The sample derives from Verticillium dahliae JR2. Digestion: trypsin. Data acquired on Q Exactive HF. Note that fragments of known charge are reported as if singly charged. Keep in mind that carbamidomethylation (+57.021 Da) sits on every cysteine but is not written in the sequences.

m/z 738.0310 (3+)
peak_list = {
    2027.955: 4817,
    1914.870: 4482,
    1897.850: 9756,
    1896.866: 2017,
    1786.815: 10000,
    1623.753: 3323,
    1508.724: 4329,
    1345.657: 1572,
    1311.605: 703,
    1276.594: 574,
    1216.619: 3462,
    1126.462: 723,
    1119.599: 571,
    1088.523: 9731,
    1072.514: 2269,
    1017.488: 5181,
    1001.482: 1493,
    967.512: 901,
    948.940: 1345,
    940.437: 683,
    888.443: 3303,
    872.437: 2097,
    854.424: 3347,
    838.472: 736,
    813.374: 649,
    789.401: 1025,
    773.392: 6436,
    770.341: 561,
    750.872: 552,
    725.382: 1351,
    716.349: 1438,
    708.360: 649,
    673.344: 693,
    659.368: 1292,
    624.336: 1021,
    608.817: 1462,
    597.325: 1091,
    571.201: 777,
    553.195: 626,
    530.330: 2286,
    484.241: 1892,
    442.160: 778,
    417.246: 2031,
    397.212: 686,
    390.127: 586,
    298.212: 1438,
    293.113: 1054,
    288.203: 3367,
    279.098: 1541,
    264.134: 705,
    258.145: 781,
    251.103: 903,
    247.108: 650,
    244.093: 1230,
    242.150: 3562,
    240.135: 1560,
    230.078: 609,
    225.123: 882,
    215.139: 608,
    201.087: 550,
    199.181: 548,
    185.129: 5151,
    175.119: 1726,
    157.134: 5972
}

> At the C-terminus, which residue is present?
Arginine (R)

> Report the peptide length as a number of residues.
18 residues long.

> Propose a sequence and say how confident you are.
ALIQYDYEKAEDNEIELR
Match confidence: near certain, 99%

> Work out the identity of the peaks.
a2 157.134
y1 175.119
b2 185.129
int. AE 201.087
int. DN 230.078
int. EK-H2O 240.135
int. IQ 242.150
int. NE 244.093
int. YD-CO 251.103
int. EK 258.145
int. YD 279.098
y2 288.203
int. YE 293.113
b3 298.212
y3 417.246
int. YDY 442.160
y4 530.330
int. YDYE 571.201
y10++ 608.817
y5 659.368
y7 888.443
y15-H2O++ 948.940
y8 1017.488
y9 1088.523
y10 1216.619
y11 1345.657
y12 1508.724
y13 1623.753
y14 1786.815
y15-H2O 1896.866
y15-NH3 1897.850
y15 1914.870
y16 2027.955

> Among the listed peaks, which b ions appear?
b2 and b3.

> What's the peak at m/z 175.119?
Ion y1 is the peak at m/z 175.119: the last residue (R), charge 1+.